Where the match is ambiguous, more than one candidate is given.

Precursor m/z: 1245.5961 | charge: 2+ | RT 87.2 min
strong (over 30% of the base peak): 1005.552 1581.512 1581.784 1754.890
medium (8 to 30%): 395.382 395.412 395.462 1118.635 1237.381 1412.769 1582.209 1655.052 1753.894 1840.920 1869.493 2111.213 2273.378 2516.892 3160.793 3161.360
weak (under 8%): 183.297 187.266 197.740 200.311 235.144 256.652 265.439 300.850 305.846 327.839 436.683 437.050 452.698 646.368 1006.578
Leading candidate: YVEEESPDEFFIPYVWSVVR
Posterior probability: 0.90
Modifications: none
Molecular formula: C119H164N24O35
Error: -0.6 ppm
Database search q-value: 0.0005
Species: Schistosoma mansoni
Neutral mass: 2489.178 Da
Order not shown by the fragments: Y1-E5, P7-E9, P13-V15, W16-R20
Peak identities:
* 235.144 = a2
* 646.368 = y5
* 1005.552 = y8
* 1118.635 = y9
* 1412.769 = y11
* 1753.894 = y14
* 1754.890 = y14 13C
* 1840.920 = y15

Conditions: This one is from Schistosoma mansoni. Experimental condition: material: esophageal fragment; time: adult, 45 days after mouse infection. Protease for the digest: trypsin.